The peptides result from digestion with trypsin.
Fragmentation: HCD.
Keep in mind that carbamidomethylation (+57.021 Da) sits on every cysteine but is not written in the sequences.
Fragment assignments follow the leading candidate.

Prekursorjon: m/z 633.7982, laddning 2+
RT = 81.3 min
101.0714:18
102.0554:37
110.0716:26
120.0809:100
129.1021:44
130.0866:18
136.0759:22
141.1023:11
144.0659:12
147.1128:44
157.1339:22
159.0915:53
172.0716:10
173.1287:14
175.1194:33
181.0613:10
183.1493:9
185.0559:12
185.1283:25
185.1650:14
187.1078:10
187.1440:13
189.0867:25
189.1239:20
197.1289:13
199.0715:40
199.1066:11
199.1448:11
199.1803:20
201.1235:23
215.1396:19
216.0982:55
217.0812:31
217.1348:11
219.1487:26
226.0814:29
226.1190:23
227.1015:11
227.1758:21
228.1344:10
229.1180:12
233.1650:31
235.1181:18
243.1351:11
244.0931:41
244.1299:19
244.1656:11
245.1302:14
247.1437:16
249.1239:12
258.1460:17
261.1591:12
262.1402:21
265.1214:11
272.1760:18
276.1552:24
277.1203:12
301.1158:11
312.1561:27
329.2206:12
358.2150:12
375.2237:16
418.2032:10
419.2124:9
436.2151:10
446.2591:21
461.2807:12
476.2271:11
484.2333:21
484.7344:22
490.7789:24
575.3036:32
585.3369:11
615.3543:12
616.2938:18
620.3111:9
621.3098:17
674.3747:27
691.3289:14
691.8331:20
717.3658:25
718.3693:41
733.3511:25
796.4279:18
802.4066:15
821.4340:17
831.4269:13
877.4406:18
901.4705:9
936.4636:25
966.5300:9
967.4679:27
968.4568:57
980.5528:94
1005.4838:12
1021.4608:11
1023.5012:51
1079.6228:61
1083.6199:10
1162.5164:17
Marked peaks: 147.1128 [y1] | 262.1402 [y2] | 375.2237 [y3] | 446.2591 [y4] | 575.3036 [y5] | 674.3747 [y6] | 821.4340 [y7] | 936.4636 [y8] | 1023.5012 [y9] | 244.0931 [b2] | 129.1021 [y1-H2O] | 130.0866 [y1-NH3] | 244.1299 [y2-H2O] | 1005.4838 [y9-H2O] | 226.0814 [b2-H2O] | 216.0982 [a2] | 102.0554 [Imm-E] | 120.0809 [Imm-F]
Candidate: NESDFVEALDK
Match confidence: 99%
Other possibilities: nothing close
PTMs: none; Chemical formula: C54H83N13O22; Theoretical neutral mass: 1265.5776 Da; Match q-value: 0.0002